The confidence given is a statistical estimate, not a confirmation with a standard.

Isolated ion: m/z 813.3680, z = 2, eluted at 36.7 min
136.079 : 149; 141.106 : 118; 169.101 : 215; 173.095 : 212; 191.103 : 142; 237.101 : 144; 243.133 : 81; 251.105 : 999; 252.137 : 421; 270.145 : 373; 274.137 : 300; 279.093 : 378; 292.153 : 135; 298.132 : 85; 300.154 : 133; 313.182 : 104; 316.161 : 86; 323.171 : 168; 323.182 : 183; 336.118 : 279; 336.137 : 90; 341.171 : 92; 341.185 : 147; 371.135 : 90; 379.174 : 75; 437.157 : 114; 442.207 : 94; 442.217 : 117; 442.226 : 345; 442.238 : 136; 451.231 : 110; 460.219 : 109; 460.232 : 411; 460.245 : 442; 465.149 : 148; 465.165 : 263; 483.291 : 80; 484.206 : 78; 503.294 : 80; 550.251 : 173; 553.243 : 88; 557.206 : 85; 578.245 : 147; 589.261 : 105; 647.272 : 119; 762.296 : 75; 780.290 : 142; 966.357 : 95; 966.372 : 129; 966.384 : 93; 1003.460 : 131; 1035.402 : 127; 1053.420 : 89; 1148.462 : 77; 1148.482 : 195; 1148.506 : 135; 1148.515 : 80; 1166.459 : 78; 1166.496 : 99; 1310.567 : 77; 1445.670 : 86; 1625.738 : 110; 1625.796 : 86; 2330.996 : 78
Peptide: DYGELSDWSLPATAT (99%)
Modified residues: none; Molecular formula: C72H104N16O27; Error: -2.6 ppm; Matched intensity: 54%; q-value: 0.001; Taxon: Homo sapiens; Observed mass: 1624.721 Da
Peak annotations: 191.10: y2; 292.15: y3; 460.25: y5; 279.09: b2; 336.12: b3; 465.17: b4; 578.25: b5; 780.29: b7; 966.38: b8; 1053.42: b9; 1166.50: b10; 173.10: y2-H2O; 274.14: y3-H2O; 442.23: y5-H2O; 647.27: b6-H2O; 762.30: b7-H2O; 1035.40: b9-H2O; 1148.48: b10-H2O; 251.11: a2; 550.25: a5; 1625.74: precursor; 243.13: int(EL); 270.15: int(PAT); 300.15: int(GEL); 341.19: int(PATA)

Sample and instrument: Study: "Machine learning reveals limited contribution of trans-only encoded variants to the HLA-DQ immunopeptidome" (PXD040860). The sample is from Homo sapiens. Sample conditions: run type: fraction series; strain: IHW09084; material: HLA-homozygous B lymphoblastoid cells; medium: RPMI with 15% fetal bovine serum and sodium pyruvate; extract: HLA-DQ-bound peptides (SPVL3 antibody affinity eluate); fraction: RP-HPLC fraction 24. No enzymatic digestion preceded the measurement of these peptides. Run on TripleTOF 5600.